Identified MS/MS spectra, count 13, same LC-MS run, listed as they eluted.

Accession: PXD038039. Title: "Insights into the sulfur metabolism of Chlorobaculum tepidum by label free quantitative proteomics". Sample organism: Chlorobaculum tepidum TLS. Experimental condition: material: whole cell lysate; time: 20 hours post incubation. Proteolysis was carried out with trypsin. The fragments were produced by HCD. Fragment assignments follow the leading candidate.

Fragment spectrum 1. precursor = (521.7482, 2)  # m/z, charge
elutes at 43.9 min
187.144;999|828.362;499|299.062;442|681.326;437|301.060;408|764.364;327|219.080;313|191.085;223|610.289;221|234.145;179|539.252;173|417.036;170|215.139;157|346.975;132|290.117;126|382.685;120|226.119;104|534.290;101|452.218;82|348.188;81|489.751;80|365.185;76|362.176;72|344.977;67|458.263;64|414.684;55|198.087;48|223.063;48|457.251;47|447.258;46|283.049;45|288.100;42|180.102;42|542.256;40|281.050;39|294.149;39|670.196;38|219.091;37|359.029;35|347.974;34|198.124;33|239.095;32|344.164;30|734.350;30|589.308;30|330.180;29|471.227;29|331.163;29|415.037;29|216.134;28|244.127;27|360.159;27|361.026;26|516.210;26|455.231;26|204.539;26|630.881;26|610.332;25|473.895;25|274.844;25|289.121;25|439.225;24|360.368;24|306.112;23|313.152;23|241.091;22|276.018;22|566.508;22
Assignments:
y2 +SK: 234.145
y3 +M: 365.185
y4 +S: 452.218
y5 +S: 539.252
y6 +A: 610.289
y7 +A: 681.326
y8 +M(+15.99): 828.362
y8++: 414.684
y9++ +L: 471.227
b2 +TL: 215.139
b3 +M(+15.99): 362.176
y2-H2O: 216.134
y8-CH4SO: 764.364
y8-CH4SO++: 382.685
y9-CH4SO++: 439.225
b3-H2O: 344.164
a2: 187.144
precursor-CH4SO++: 489.751
int M(+15.99)A-CO: 191.085
int M(+15.99)A: 219.080
int SSM-H2O: 288.100
int M(+15.99)AA: 290.117
int SSM: 306.112
Putative IDs: {"TLM(+15.99)AASSMSK": "99%"}
Protein match: Large ribosomal subunit protein uL18 (rplR, Q8KAI7)

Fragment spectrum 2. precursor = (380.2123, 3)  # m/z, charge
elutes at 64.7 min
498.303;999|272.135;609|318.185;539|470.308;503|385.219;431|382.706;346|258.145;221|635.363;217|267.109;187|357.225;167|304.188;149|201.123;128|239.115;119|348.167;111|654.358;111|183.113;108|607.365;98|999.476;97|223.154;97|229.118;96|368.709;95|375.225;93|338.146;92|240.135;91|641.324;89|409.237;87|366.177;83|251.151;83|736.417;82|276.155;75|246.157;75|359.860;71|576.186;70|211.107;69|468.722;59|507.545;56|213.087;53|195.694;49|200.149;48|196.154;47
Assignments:
y2 +EK: 276.155
y3 +V: 375.225
y5 +HE: 641.324
b2 +RD: 272.135
b3 +L: 385.219
b4 +I: 498.303
b5 +H: 635.363
b5++: 318.185
b6++ +E: 382.706
y2-H2O: 258.145
a3: 357.225
a4: 470.308
a5: 607.365
int DL-CO: 201.123
int IH-CO: 223.154
int DL: 229.118
int HE-CO: 239.115
int IH: 251.151
int HE: 267.109
int HEV-H2O: 348.167
int HEV: 366.177
Putative IDs: {"RDLIHEVEK": "99%"}
Protein match: Ribosome-recycling factor (frr, Q8KC49)

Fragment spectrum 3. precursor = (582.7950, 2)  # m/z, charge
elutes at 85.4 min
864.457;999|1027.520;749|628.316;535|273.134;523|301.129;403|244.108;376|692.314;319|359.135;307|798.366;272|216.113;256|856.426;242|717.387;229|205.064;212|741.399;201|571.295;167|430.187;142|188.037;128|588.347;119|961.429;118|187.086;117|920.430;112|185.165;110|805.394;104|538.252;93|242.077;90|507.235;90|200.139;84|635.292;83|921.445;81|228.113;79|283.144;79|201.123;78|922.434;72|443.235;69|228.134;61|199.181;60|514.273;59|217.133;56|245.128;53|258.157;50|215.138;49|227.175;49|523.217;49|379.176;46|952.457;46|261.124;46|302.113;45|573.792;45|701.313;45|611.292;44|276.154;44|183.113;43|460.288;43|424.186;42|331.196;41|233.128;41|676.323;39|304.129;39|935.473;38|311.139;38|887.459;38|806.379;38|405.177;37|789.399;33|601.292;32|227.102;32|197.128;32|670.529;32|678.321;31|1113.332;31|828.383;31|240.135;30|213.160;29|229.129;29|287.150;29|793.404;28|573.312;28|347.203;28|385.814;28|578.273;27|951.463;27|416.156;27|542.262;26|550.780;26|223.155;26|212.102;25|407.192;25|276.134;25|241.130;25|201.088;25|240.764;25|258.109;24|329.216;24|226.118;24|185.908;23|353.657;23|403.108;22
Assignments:
y3 +ATR: 347.203
y4 +L: 460.288
y5 +Q: 588.347
y6 +E: 717.387
y7 +F: 864.457
y8 +Y: 1027.520
b2 +HY: 301.129
y2-H2O: 258.157
b3-H2O: 430.187
a2: 273.134
precursor-H2O++: 573.792
int FEQ: 405.177
Putative IDs: {"HYFEQLATR": "99%"}
Protein match: Calcium/calmodulin-dependent protein kinase II association-domain domain-containing protein (CT1354, Q8KCQ9)
Probably co-isolated: GM(+15.99)YPYFDEK (2+), giving b2 205.064, y2 276.154, y4 538.252, y5 701.313, y6 798.366, y7 961.429

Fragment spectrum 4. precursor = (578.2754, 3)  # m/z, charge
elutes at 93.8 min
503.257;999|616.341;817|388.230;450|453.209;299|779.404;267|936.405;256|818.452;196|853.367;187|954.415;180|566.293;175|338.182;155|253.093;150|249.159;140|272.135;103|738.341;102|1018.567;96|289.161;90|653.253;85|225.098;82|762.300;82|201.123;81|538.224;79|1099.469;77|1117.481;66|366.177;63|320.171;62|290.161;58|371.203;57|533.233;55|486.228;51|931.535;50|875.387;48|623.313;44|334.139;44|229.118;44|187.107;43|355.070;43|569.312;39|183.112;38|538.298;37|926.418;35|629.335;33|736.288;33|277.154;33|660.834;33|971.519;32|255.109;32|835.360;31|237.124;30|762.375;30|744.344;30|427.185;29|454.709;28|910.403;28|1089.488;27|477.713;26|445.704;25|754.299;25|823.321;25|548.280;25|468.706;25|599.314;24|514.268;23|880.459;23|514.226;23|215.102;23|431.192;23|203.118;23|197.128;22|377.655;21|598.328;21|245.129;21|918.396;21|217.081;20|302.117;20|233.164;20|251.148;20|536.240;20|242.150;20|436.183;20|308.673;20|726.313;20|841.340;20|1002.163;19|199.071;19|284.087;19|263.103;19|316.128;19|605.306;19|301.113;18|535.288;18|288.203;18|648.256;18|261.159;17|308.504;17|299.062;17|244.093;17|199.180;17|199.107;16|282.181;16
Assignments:
y2 +NR: 289.161
y3 +V: 388.230
y4 +D: 503.257
y5 +I: 616.341
y5++: 308.673
y6 +Y: 779.404
y7 +T: 880.459
b2 +SI: 201.123
b3 +H: 338.182
b4 +D: 453.209
b5 +I: 566.293
b6 +G: 623.313
b7 +D: 738.341
b8 +D: 853.367
b8++: 427.185
b9 +T: 954.415
b9++: 477.713
b10 +Y: 1117.481
y2-NH3: 272.135
y3-NH3: 371.203
y4-NH3: 486.228
y5-H2O: 598.328
y5-NH3: 599.314
y6-NH3: 762.375
b2-H2O: 183.112
b3-H2O: 320.171
b5-H2O: 548.280
b6-H2O: 605.306
b8-H2O: 835.360
b9-H2O: 936.405
b9-H2O++: 468.706
b10-H2O: 1099.469
a5: 538.298
a9: 926.418
a10: 1089.488
int DV-CO: 187.107
int DT-H2O: 199.071
int DV: 215.102
int DT: 217.081
int HD-CO: 225.098
int DI: 229.118
int YI-CO: 249.159
int IH: 251.148
int HD: 253.093
int YI: 277.154
int IHD: 366.177
Putative IDs: {"SIHDIGDDTYIDVNR": "99%"}
Protein match: Aspartyl/glutamyl-tRNA(Asn/Gln) amidotransferase subunit B (gatB, Q8KAE8)

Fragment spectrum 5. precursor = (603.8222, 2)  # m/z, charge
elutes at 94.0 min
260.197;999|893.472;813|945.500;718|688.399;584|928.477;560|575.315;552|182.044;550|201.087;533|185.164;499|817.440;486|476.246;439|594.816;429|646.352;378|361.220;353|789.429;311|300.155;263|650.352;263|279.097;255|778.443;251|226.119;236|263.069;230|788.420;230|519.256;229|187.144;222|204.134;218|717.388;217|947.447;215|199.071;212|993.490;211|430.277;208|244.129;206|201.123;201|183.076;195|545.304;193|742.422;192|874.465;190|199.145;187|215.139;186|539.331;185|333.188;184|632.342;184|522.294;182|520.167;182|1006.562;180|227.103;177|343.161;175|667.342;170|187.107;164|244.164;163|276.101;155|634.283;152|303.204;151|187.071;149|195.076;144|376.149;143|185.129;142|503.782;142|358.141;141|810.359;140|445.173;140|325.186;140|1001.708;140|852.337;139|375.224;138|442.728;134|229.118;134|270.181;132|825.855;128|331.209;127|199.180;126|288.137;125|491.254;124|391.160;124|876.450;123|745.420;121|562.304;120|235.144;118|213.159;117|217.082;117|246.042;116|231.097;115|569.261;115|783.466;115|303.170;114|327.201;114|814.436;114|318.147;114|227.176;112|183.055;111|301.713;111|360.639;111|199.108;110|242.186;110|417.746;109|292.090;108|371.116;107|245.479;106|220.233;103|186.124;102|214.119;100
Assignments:
y2 +LK: 260.197
y5 +EDA: 575.315
y6 +I: 688.399
y7 +T: 789.429
y8 +S: 876.450
b5: 519.256
b6 +I: 632.342
b9 +EDA: 947.447
y2-H2O: 242.186
precursor-H2O++: 594.816
Putative IDs: {"AMKSTIEDALK": "95%"}
Protein match: ATP-dependent Clp protease, ATP-binding subunit ClpC (clpC, Q8KFX9)
Probably co-isolated: DM(+15.99)QELVDSVR (2+), giving b2 263.069, y3 361.220, y4 476.246, b4 520.167, y7 817.440, y8 945.500

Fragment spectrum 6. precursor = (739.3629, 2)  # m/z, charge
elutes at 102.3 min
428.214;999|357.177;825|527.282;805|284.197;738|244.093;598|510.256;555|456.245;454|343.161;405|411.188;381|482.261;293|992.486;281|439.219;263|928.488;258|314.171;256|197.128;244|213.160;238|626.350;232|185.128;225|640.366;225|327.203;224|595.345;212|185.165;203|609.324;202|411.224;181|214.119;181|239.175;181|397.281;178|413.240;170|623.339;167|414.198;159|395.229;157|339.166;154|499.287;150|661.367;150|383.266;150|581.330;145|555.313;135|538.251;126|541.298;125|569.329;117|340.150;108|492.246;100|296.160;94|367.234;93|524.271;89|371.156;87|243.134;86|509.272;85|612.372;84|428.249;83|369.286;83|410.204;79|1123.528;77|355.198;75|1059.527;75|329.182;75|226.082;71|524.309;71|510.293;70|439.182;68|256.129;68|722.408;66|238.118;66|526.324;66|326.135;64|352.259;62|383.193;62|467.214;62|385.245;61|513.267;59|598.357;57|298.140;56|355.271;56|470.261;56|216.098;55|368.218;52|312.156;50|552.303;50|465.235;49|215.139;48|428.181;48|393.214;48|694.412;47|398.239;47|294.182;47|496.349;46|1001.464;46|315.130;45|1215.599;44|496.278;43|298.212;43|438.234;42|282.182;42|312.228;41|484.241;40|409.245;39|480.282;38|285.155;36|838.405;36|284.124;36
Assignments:
y2 +FK: 294.182
y6: 661.367
y9 +PSM(+15.99): 992.486
y10 +M: 1123.528
b3 +GTP: 256.129
b4 +V: 355.198
y8-H2O++: 439.219
y9-CH4SO: 928.488
y10-CH4SO: 1059.527
b3-H2O: 238.118
a4: 327.203
Putative IDs: {"GTPVMPSM(+15.99)PGNVFK": "90%"}
Protein match: Oxaloacetate decarboxylase, alpha subunit (oadA, Q8KE56)

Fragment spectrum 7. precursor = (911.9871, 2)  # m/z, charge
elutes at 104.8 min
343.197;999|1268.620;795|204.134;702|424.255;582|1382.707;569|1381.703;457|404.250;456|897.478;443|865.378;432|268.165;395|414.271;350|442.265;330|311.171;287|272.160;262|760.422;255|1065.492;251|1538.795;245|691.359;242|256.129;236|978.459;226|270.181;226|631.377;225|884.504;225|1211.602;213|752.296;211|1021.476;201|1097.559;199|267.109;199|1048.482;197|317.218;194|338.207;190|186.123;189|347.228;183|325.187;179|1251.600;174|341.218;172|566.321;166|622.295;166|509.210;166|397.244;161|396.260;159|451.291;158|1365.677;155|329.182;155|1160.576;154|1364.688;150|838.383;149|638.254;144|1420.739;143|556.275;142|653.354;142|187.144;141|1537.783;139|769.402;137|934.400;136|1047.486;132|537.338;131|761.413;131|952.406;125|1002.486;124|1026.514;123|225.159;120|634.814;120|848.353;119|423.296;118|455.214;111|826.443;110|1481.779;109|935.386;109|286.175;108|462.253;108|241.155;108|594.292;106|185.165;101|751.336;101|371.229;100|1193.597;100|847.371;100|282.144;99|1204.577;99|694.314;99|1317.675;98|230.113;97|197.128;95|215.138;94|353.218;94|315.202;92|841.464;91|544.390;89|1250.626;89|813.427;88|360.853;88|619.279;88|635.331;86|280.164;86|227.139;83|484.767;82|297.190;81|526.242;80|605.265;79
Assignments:
y2 +GK: 204.134
y3 +L: 317.218
y4 +S: 404.250
y6 +NI: 631.377
y7 +E: 760.422
y8 +H: 897.478
y9 +E: 1026.514
y10 +A: 1097.559
y11 +N: 1211.602
y12 +G: 1268.620
y12++: 634.814
y13 +I: 1381.703
y13++: 691.359
y15 +GV: 1537.783
y15++: 769.402
b3 +ATI: 286.175
b4 +G: 343.197
b5 +V: 442.265
y2-H2O: 186.123
y11-H2O: 1193.597
y12-NH3: 1251.600
y13-NH3: 1364.688
b3-H2O: 268.165
b4-H2O: 325.187
b5-H2O: 424.255
b6-H2O: 537.338
a4: 315.202
a5: 414.271
int TI-CO: 187.144
int TI-H2O: 197.128
int TI: 215.138
int EH: 267.109
int IGV: 270.181
int TIG: 272.160
int TIGV: 371.229
y13 13C: 1382.707
y15 13C: 1538.795
Putative IDs: {"ATIGVIGNAEHENISLGK": "99%"}
Protein match: Large ribosomal subunit protein uL2 (rplB, Q8KAH5)

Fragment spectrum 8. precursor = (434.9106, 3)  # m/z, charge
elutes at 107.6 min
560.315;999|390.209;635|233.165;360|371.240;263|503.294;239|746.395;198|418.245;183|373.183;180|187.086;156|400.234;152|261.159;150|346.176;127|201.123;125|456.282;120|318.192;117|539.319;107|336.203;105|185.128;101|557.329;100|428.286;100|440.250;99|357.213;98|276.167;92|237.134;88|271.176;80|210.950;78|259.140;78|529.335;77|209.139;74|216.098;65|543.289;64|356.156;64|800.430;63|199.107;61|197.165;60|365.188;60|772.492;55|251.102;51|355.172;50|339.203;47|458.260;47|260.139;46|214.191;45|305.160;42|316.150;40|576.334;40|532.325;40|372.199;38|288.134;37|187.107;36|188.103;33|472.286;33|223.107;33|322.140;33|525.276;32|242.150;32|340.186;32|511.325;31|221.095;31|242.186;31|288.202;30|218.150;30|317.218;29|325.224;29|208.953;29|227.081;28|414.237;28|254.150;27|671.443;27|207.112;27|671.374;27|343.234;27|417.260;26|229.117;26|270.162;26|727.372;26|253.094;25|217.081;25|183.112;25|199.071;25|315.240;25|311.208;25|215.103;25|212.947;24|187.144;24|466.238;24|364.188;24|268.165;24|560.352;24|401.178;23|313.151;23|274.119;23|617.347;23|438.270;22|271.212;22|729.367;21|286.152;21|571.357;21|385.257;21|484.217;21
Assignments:
y2 +TR: 276.167
y3 +N: 390.209
y4 +I: 503.294
y5 +G: 560.315
y6 +W: 746.395
b2 +KL: 242.186
b3 +D: 357.213
b4 +V: 456.282
b5 +T: 557.329
b7 +WG: 800.430
y2-NH3: 259.140
y3-H2O: 372.199
y3-NH3: 373.183
y5-NH3: 543.289
y6-NH3: 729.367
y6-NH3++: 365.188
b3-H2O: 339.203
b3-NH3: 340.186
b4-H2O: 438.270
b5-H2O: 539.319
b5-H2O++: 270.162
a2: 214.191
a4: 428.286
a5: 529.335
int VT-H2O: 183.112
int DV-CO: 187.107
int NT-CO: 188.103
int VT: 201.123
int DV: 215.103
int NT: 216.098
int LD: 229.117
int TW-CO: 260.139
int TW: 288.134
int DVT: 316.150
Putative IDs: {"KLDVTWGINTR": "99%"}
Protein match: Magnesium-protoporphyrin IX monomethyl ester oxidative cyclase, 66 kDa subunit (bchE, H2VFK1)

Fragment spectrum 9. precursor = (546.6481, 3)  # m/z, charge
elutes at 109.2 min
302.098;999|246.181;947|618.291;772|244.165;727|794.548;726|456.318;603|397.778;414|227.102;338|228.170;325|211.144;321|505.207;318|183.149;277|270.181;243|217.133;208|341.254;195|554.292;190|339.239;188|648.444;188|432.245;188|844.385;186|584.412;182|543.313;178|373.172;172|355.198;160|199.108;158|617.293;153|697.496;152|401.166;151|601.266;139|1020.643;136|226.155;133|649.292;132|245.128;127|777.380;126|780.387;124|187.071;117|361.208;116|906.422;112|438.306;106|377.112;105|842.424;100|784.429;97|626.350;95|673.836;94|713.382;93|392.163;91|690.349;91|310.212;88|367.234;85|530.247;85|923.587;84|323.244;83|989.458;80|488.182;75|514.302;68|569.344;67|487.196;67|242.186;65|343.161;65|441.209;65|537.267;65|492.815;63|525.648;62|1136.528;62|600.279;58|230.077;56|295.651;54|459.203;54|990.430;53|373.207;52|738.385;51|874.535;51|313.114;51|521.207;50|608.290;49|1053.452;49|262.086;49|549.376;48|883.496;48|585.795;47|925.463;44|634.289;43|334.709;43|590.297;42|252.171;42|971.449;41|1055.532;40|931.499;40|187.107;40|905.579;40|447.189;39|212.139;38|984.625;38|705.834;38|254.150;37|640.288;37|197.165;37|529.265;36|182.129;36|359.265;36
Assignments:
y2 +VK: 246.181
y3 +L: 359.265
y4 +P: 456.318
y5 +K: 584.412
y6 +L: 697.496
y7 +P: 794.548
y7++: 397.778
y8 +E: 923.587
y9 +P: 1020.643
b4: 505.207
b5 +L: 618.291
b7 +PE: 844.385
y8-H2O: 905.579
b2-CH4SO: 212.139
b4-CH4SO: 441.209
b4-H2O: 487.196
b4-NH3: 488.182
b5-CH4SO: 554.292
b5-H2O: 600.279
b5-NH3: 601.266
b7-CH4SO: 780.387
a5: 590.297
int PLV: 310.212
int PLK: 339.239
int NDL: 343.161
int M(+15.99)ND: 377.112
int PLKPL: 549.376
int PLKPLV: 648.444
Putative IDs: {"KM(+15.99)NDLPEPLKPLVK": "99%"}
Protein match: ATP synthase subunit alpha (atpA, Q8KAW8)
Probably co-isolated: VKLPFM(+15.99)ESM(+15.99)GLEPK (3+), giving b2 228.170, y2 244.165, b3 341.254, y3 373.207, b4 438.306, y5 543.313, y6 690.349, y7 777.380, y8 906.422, y9 1053.452

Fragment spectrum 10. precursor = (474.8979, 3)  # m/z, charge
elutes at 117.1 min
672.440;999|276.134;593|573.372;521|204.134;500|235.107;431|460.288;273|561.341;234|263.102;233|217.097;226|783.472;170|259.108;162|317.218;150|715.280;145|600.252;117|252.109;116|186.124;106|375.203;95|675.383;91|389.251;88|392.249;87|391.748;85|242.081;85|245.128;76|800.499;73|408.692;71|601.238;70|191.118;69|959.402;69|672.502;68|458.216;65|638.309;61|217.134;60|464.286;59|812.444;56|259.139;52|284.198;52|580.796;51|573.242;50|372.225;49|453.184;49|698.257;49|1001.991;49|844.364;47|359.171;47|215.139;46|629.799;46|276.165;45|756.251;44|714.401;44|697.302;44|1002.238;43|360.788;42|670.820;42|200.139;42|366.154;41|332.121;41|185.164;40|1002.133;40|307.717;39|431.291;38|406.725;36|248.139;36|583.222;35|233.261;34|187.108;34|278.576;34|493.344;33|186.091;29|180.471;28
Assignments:
y2 +GK: 204.134
y3 +I: 317.218
y4 +F: 464.286
y5 +P: 561.341
y6 +N: 675.383
y7 +H: 812.444
y7++: 406.725
y10++ +FSN: 580.796
y11++ +D: 638.309
b2 +FD: 263.102
b8: 959.402
y2-H2O: 186.124
y2-NH3: 187.108
y11-NH3++: 629.799
a2: 235.107
int NPF: 359.171
int NHN: 366.154
int SNHN: 453.184
Putative IDs: {"FDFSNHNPFIGK": "99%"}
Protein match: Toluene transport protein, putative (CT2230, Q8KAD3)
Probably co-isolated: FQVLALTR (2+), giving b2 276.134, y2 276.165, b3 375.203, y3 389.251, y4 460.288, y5 573.372, y6 672.440, y7 800.499

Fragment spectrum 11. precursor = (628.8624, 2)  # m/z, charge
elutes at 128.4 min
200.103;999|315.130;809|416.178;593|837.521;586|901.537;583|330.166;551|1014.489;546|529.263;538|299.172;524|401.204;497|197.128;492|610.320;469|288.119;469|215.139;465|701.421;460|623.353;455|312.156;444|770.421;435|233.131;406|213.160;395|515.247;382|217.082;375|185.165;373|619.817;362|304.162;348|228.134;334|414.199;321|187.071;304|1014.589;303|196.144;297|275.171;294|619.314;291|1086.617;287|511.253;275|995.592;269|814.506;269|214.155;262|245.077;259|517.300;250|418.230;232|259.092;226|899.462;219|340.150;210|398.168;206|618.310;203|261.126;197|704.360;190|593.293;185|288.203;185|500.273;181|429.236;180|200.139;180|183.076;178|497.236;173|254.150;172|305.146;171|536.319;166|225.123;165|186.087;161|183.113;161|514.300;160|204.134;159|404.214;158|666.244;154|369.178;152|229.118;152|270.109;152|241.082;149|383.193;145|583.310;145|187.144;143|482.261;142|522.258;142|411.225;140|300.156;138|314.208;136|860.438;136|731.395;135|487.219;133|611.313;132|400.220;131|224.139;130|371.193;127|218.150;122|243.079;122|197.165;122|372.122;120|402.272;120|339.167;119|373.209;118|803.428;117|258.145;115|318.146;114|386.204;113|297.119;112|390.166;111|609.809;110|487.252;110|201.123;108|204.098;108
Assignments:
y2 +AK: 218.150
y4 +LA: 402.272
y5 +D: 517.300
y7 +AL: 701.421
y8 +I: 814.506
y9 +S: 901.537
y11 +GQ: 1086.617
b3 +GIG: 228.134
y2-NH3: 201.123
y5-NH3: 500.273
b4-NH3: 339.167
b7-NH3: 610.320
a3: 200.139
Putative IDs: {"GIGQSIALDLAAK": "90%"}
Protein match: 3-oxoacyl-[acyl-carrier-protein] reductase (fabG, Q8KAP0)
Probably co-isolated: QLDEFSTFIR (2+), giving y2 288.203, y4 536.319, y5 623.353, y6 770.421, y7 899.462, y8 1014.489

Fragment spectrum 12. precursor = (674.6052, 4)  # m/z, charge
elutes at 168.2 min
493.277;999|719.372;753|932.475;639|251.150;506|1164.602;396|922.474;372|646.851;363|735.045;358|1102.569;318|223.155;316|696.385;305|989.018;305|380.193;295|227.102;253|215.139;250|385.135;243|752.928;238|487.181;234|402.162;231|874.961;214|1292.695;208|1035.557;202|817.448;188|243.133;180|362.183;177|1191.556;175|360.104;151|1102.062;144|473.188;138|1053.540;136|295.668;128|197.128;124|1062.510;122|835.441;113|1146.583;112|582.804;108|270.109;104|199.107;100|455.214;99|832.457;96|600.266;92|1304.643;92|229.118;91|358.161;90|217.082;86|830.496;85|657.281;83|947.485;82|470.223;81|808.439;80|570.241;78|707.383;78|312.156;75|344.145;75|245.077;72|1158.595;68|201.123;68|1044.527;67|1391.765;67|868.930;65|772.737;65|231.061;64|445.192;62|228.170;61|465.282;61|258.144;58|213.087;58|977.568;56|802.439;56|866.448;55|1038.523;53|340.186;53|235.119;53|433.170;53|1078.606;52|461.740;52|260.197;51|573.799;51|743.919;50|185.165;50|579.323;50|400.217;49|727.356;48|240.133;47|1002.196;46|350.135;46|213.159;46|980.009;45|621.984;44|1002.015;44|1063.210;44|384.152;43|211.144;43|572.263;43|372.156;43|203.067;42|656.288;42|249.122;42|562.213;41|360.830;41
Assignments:
y4: 579.323
y5 +Q: 707.383
y6 +Q: 835.441
y7 +S: 922.474
y7++: 461.740
y8 +I: 1035.557
y9 +E: 1164.602
y9++: 582.804
y10 +K: 1292.695
y10++: 646.851
y11 +V: 1391.765
y11++: 696.385
y12++ +L: 752.928
y13++ +E: 817.448
y14++ +D: 874.961
y15++ +D: 932.475
y15+++: 621.984
y16++ +L: 989.018
y17++ +E: 1053.540
y18++ +P: 1102.062
y18+++: 735.045
y19+++ +L: 772.737
b2 +HL: 251.150
b3 +E: 380.193
b4 +L: 493.277
b5++ +P: 295.668
b6 +E: 719.372
b7 +L: 832.457
b8 +D: 947.485
b9 +D: 1062.510
b10 +E: 1191.556
b11 +L: 1304.643
y2-H2O: 258.144
y9-H2O: 1146.583
y9-H2O++: 573.799
y12-H2O++: 743.919
y13-H2O++: 808.439
y14-NH3++: 866.448
y16-H2O++: 980.009
y17-H2O++: 1044.527
b3-H2O: 362.183
a2: 223.155
a4: 465.282
int LV-CO: 185.165
int PE-CO: 199.107
int IS: 201.123
int DD-CO: 203.067
int LP: 211.144
int LV: 213.159
int LE-CO: 215.139
int DE-CO: 217.082
int PE: 227.102
int VK: 228.170
int LD: 229.118
int DD: 231.061
int LE: 243.133
int DE: 245.077
int ELP: 340.186
int LDD: 344.145
int ELD: 358.161
int DDE: 360.104
int PELD: 455.214
int ELDD: 473.188
int PELDD: 570.241
y18++ 13C: 1102.569
Putative IDs: {"HLELPELDDELVKEISQQRFEK": "99%"}
Protein match: Trigger factor (tig, Q8KB57)

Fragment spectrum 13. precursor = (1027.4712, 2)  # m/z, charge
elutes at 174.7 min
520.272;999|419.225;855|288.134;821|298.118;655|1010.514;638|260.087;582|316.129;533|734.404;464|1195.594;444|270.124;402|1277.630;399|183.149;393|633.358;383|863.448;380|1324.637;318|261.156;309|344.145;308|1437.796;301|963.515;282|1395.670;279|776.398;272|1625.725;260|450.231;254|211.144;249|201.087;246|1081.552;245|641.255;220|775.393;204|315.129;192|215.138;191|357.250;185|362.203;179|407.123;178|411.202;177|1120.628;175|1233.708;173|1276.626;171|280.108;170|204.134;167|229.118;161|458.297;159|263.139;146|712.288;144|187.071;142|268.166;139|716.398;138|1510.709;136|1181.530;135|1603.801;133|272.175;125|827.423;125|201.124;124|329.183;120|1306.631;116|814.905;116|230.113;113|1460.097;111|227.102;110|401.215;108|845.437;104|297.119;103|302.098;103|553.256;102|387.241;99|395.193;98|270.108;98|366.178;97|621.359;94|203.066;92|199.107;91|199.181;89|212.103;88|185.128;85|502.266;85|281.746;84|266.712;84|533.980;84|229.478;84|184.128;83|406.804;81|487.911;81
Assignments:
y2 +GK: 204.134
y3 +G: 261.156
y4 +T: 362.203
y5 +G: 419.225
y6 +T: 520.272
y7 +L: 633.358
y8 +T: 734.404
y9 +E: 863.448
y10 +F: 1010.514
y11 +A: 1081.552
y12 +N: 1195.594
y13 +E: 1324.637
y14 +A: 1395.670
y15 +D: 1510.709
y16 +D: 1625.725
b2 +EW: 316.129
y6-H2O: 502.266
y8-H2O: 716.398
y9-H2O: 845.437
y13-H2O: 1306.631
b2-H2O: 298.118
b3-H2O: 411.202
b5-H2O: 641.255
b6-H2O: 712.288
a2: 288.134
a3: 401.215
int DA: 187.071
int AE: 201.087
int LD-CO: 201.124
int TL: 215.138
int LD: 229.118
int AEN-H2O: 297.119
int DDA: 302.098
int AEN: 315.129
int LDD: 344.145
Putative IDs: {"EWLDDAENAFETLTGTGGK": "99%"}
Protein match: Lysophospholipase L2, putative (CT2271, Q8KA96)